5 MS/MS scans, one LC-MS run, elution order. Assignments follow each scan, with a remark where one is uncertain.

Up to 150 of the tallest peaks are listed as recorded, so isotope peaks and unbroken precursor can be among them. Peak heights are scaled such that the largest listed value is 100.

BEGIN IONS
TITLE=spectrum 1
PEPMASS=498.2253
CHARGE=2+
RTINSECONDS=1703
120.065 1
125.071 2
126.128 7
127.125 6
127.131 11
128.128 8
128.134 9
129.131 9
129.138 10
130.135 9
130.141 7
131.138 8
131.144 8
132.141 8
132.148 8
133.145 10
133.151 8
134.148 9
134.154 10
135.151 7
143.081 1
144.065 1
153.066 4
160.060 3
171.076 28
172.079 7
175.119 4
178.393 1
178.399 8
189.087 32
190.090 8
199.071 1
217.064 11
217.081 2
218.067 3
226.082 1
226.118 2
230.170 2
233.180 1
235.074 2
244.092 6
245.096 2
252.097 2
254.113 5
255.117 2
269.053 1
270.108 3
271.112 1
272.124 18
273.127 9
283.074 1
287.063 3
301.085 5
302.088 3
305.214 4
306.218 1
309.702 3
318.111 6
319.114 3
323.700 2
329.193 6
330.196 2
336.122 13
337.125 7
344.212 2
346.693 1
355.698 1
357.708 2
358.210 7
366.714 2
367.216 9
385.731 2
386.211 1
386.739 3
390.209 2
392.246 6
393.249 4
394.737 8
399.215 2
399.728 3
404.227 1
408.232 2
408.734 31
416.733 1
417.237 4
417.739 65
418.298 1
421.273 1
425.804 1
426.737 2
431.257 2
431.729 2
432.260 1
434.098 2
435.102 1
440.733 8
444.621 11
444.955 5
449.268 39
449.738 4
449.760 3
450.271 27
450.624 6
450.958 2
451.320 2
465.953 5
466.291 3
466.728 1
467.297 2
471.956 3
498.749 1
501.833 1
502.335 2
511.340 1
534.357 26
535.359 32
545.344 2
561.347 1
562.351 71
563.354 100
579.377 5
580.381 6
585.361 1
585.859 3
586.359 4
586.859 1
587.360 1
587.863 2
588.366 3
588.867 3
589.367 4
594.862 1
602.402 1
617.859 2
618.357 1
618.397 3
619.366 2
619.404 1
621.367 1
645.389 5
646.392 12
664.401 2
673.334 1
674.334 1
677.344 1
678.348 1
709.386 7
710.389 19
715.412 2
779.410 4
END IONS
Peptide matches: unidentified

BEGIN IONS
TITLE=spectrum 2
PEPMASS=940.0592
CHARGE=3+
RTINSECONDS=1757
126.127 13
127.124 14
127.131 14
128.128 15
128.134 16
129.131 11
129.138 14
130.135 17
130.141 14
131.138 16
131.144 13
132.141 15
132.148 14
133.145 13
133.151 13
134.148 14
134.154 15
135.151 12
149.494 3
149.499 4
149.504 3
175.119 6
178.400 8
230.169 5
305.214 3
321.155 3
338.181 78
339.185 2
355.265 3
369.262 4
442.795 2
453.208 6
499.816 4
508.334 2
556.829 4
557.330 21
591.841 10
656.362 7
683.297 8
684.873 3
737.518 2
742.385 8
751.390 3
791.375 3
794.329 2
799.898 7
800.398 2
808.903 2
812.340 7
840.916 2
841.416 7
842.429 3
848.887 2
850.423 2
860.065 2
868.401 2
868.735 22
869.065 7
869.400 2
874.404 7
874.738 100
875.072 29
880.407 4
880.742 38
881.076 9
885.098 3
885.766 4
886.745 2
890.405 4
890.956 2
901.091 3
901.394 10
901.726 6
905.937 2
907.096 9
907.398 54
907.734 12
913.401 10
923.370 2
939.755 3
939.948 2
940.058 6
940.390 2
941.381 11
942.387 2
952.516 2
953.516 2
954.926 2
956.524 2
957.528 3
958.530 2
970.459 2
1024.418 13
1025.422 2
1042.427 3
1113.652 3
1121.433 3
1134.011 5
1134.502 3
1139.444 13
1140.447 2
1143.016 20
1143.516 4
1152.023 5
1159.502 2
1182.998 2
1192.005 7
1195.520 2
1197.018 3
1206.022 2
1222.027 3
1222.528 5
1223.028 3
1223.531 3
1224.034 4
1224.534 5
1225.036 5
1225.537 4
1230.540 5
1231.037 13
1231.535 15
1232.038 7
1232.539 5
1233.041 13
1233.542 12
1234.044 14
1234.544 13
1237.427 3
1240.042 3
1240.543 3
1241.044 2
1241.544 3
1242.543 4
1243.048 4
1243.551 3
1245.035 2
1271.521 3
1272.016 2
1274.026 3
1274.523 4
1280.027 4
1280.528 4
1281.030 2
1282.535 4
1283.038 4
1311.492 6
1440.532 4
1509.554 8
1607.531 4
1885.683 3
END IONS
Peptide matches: unidentified

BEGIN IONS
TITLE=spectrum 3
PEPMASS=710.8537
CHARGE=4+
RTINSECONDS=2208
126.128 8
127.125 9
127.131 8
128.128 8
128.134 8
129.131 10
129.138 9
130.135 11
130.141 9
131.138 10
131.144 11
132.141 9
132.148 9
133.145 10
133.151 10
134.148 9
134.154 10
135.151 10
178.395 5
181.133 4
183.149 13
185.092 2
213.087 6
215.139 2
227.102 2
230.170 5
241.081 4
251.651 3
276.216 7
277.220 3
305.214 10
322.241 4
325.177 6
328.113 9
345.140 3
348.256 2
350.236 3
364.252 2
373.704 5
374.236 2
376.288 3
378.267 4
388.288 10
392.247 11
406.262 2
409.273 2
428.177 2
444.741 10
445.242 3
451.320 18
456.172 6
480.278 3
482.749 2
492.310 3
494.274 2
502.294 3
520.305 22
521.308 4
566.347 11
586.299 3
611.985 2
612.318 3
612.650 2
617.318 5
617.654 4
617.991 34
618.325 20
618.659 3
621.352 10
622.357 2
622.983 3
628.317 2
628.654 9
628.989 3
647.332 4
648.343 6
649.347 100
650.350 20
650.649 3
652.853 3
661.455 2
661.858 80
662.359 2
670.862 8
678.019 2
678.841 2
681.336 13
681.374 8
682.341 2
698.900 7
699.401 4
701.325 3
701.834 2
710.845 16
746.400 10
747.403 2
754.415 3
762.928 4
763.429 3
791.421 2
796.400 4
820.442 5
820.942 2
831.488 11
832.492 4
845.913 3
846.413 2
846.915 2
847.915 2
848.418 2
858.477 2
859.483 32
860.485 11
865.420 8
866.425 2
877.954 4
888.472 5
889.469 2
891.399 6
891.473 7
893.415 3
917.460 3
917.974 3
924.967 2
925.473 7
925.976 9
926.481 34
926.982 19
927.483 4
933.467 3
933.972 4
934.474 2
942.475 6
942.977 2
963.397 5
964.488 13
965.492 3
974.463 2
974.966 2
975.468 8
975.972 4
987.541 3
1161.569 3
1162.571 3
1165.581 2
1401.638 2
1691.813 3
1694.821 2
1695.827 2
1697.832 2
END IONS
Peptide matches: not identified

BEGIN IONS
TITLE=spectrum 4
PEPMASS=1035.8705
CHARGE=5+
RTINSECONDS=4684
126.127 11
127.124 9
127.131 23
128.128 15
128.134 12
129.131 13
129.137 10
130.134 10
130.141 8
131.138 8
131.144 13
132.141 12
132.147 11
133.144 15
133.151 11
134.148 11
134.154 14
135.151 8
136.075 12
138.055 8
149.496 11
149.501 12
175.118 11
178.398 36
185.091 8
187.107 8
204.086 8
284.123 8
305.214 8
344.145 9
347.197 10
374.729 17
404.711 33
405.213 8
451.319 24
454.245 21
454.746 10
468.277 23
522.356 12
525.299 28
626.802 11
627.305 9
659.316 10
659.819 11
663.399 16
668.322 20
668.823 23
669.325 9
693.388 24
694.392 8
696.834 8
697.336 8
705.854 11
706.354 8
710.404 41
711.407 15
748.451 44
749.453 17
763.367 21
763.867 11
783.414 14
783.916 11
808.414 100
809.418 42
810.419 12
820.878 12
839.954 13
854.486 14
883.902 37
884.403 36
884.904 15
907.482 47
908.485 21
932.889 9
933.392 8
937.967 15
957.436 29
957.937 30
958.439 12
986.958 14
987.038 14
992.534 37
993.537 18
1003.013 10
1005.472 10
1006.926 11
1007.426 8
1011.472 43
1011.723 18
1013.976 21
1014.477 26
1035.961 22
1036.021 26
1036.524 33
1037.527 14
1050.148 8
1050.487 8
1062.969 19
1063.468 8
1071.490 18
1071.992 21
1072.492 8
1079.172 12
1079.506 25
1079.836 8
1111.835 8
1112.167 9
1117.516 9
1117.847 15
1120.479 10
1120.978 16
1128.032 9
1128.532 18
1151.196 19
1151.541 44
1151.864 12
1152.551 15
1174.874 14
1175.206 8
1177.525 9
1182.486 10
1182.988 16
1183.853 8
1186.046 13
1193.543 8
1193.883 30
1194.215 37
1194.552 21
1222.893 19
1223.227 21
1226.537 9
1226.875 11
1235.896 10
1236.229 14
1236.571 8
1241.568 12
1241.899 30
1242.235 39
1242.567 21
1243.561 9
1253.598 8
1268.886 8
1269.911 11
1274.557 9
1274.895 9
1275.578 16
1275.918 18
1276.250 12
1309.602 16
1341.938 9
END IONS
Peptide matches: no reliable match

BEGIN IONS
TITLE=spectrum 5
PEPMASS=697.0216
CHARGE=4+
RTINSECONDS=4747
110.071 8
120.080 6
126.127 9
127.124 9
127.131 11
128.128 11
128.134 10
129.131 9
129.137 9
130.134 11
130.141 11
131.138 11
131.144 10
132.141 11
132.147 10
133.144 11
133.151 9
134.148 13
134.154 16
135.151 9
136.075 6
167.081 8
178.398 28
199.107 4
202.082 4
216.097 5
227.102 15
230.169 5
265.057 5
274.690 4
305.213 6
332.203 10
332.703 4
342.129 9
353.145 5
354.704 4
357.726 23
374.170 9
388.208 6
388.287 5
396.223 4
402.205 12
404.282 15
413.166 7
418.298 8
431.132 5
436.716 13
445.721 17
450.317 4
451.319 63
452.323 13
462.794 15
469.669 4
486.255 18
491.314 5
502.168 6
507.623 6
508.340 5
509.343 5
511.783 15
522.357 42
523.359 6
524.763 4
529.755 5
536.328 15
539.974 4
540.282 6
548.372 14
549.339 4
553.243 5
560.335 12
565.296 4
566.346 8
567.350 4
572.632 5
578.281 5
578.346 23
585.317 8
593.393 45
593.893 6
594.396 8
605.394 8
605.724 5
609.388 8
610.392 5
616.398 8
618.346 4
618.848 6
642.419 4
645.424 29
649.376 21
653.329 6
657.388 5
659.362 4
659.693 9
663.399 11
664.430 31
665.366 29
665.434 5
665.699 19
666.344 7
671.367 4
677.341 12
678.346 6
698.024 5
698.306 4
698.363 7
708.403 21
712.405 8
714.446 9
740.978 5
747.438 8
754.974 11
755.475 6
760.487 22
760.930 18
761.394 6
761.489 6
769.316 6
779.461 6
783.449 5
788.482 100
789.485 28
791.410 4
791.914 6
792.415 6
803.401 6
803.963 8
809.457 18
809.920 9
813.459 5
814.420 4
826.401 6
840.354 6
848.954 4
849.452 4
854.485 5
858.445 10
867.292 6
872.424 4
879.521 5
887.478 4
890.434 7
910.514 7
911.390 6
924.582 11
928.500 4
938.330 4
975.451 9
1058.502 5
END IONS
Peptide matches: none found

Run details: The material is from Homo sapiens. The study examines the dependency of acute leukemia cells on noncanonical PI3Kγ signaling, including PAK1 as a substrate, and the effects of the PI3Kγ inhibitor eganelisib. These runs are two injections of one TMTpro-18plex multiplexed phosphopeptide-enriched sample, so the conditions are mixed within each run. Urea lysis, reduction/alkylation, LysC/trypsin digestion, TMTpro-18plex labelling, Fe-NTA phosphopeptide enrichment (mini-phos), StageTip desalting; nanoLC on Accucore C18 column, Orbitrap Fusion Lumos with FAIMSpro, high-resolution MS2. Sample details: extract: phosphopeptide enrichment (Fe-NTA). Digestion of the proteins employed trypsin. Peptides were fragmented with HCD and the spectra were recorded on Orbitrap Fusion Lumos.